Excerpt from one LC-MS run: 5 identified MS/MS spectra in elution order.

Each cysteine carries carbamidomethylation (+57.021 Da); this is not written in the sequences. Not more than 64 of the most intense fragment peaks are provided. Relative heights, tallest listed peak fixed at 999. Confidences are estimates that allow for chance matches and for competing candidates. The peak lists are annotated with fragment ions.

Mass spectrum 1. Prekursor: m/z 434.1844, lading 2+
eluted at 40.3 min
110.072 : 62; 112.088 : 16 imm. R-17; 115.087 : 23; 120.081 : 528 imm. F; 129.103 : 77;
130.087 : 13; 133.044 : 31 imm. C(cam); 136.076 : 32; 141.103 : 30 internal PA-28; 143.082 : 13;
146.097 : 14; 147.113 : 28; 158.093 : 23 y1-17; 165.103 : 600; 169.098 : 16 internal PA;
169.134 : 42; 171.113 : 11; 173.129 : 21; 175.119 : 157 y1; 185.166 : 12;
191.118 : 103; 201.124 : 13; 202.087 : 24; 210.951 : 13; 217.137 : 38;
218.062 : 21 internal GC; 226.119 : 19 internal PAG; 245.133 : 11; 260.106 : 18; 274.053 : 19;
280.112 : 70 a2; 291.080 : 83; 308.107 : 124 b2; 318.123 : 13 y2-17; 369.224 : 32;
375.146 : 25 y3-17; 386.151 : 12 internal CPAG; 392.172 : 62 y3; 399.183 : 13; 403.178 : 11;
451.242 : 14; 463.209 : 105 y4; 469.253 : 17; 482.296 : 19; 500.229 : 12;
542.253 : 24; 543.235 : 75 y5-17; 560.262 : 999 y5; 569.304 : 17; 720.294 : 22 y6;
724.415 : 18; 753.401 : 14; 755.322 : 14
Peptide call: FCPAGCR
Certainty: 99%
Other contenders: none
Modified residues: only the fixed ones; Protein match: Discoidin, CUB and LCCL domain-containing protein 1 (DCBLD1, Q8N8Z6); Position in protein: 173-179; Protein's organism: Homo sapiens; Precursor neutral mass: 866.354 Da

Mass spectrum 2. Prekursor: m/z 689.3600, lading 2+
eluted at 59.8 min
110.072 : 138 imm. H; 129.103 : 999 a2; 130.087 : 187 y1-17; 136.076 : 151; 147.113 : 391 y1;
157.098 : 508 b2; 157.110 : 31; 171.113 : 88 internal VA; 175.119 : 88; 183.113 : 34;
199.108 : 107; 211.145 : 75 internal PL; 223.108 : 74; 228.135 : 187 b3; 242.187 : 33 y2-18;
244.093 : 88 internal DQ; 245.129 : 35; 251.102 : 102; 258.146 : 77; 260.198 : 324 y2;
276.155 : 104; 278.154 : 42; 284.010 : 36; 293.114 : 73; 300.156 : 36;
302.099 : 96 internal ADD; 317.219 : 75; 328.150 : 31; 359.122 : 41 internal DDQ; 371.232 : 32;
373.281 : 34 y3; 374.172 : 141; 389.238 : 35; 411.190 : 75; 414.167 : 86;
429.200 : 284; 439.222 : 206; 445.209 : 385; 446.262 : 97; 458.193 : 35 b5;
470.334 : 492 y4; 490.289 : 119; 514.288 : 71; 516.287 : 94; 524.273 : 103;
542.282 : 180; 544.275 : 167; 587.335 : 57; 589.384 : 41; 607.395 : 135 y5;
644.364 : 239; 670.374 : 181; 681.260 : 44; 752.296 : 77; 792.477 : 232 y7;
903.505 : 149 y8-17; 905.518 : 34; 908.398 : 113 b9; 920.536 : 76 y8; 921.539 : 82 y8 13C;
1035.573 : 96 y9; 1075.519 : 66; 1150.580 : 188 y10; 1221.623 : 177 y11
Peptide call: GVADDQGQHPLLK
Certainty: 99%
Other contenders: none
Modified residues: none; Protein match: ATR-interacting protein (ATRIP, Q8WXE1); Position in protein: 528-540; Protein's organism: Homo sapiens; Precursor neutral mass: 1376.705 Da

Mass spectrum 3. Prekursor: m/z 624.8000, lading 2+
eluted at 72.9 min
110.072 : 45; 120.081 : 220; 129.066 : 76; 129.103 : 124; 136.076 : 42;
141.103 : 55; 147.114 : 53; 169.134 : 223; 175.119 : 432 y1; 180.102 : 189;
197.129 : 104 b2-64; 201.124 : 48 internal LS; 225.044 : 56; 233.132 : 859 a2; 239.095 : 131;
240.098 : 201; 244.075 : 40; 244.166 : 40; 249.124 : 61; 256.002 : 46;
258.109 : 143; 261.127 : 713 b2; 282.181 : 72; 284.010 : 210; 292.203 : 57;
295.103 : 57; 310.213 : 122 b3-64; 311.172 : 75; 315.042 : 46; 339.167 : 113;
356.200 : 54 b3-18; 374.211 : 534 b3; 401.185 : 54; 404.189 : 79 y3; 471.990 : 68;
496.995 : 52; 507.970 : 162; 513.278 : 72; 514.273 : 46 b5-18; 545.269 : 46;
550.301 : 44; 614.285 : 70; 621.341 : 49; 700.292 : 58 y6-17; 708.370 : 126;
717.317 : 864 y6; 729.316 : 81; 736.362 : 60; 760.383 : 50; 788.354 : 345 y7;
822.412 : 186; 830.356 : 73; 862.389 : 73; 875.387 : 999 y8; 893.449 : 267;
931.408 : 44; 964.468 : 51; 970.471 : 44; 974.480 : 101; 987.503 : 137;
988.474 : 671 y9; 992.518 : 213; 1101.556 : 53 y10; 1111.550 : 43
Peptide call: M(ox)LLSAPSENDR
Certainty: 99%
Other contenders: none
Modified residues: oxidation on M1; Protein match: Biorientation of chromosomes in cell division protein 1-like 1 (BOD1L1, Q8NFC6); Position in protein: 1241-1251; Protein's organism: Homo sapiens; Precursor neutral mass: 1247.585 Da

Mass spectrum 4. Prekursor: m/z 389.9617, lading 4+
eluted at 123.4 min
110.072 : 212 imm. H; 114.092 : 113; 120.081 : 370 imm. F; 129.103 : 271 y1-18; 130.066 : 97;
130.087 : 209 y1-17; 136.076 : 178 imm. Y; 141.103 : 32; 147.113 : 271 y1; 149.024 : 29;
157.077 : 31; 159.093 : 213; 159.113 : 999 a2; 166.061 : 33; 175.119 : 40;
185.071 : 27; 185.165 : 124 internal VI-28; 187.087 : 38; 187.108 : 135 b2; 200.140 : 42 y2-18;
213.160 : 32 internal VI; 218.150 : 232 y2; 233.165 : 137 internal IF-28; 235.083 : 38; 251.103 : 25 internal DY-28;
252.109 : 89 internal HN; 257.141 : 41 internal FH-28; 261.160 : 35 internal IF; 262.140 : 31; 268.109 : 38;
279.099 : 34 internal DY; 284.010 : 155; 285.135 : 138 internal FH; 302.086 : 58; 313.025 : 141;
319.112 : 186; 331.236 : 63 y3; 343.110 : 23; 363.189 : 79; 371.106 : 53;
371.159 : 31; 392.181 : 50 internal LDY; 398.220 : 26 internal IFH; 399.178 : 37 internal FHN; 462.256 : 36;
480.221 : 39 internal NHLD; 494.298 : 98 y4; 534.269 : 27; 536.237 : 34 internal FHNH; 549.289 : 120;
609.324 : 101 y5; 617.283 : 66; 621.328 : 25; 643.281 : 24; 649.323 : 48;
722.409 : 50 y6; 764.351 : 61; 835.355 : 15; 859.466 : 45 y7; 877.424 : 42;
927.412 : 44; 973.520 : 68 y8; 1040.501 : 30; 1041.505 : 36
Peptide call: SVIFHNHLDYLAK
Certainty: 99%
Other contenders: none
Modified residues: none; Protein match: WD repeat and HMG-box DNA-binding protein 1 (WDHD1, O75717); Position in protein: 732-744; Protein's organism: Homo sapiens; Precursor neutral mass: 1555.818 Da

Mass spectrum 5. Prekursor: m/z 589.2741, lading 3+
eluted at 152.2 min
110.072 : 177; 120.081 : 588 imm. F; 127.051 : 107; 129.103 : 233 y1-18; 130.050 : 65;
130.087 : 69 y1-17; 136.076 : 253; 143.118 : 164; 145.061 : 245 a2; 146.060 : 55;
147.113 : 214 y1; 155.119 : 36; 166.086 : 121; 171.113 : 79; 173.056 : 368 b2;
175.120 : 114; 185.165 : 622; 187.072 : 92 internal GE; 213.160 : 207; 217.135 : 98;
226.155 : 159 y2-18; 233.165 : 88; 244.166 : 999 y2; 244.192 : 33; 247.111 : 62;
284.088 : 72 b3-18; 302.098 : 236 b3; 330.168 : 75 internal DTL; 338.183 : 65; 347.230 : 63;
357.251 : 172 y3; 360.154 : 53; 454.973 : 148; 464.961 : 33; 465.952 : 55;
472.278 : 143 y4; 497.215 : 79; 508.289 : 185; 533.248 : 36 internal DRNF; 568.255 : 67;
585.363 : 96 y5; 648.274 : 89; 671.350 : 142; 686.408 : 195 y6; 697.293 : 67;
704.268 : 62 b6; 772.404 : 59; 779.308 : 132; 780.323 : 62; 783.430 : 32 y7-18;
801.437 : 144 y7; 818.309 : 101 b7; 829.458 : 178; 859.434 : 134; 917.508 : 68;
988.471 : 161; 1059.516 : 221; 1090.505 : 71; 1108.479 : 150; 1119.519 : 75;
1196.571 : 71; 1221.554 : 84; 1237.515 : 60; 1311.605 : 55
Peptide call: DGEMDRNFDTLDLPK
Certainty: 99%
Other contenders: none
Modified residues: none; Protein match: Splicing regulator ARVCF (ARVCF, O00192); Position in protein: 633-647; Protein's organism: Homo sapiens; Precursor neutral mass: 1764.800 Da

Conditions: Source species: Homo sapiens. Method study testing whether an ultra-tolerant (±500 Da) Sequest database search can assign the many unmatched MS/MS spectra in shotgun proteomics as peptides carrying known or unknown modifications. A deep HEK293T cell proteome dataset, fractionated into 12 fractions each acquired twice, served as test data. Recorded for this sample: strain: HEK293T; material: cells; method: Q Exactive, data-dependent MS/MS. Protein cleavage by trypsin. Precursor fragmentation: HCD.